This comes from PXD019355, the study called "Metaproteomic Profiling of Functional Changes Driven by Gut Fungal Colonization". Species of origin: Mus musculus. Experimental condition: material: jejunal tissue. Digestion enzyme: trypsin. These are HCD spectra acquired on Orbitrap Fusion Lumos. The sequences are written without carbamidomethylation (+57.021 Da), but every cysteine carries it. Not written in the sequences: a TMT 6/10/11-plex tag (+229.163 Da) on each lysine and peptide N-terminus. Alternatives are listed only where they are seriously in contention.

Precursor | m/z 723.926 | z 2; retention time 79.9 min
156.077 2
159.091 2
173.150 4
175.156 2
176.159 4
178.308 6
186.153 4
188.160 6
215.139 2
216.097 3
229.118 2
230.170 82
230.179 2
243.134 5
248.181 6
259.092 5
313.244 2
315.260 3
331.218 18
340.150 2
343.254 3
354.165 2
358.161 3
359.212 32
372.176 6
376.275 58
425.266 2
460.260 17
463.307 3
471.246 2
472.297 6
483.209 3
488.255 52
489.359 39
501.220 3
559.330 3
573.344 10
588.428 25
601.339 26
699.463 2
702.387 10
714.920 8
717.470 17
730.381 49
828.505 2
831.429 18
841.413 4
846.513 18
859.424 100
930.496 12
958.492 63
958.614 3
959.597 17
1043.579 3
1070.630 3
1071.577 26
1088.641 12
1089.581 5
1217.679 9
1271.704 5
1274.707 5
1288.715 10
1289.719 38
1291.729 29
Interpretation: EELEEVIK
Est. probability: 0.90
Next best: EEIEEVLK, probability 0.10
Modified residues: only the fixed ones | Theoretical neutral mass: 1445.8383 Da | Intensity explained: 82% | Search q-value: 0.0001 | Measured neutral mass: 1445.837 Da | Stretches of unproven order: none
Annotation under the best match: 859.424 b5, 230.170 cleaved tag, 958.492 b6, 376.275 y1, 488.255 b2, 730.381 b4, 489.359 y2, 359.212 b1, 1071.577 b7, 601.339 b3, 588.428 y3, 831.429 a5, 331.218 a1, 846.513 y5, 959.597 y6, 717.470 y4, 460.260 a2, 930.496 a6, 1088.641 y7, 702.387 a4, 573.344 a3, 714.920 parent-H2O++, 372.176 ELE internal, 259.092 EE internal, 243.134 EL internal, 841.413 b5-H2O, 358.161 EEV internal, 501.220 ELEE internal, 1043.579 a7, 1070.630 y7-H2O, 699.463 y4-H2O, 471.246 LEEV internal, 828.505 y5-H2O, 215.139 EL-CO internal, 340.150 EEV-H2O internal, 354.165 ELE-H2O internal, 229.118 EV internal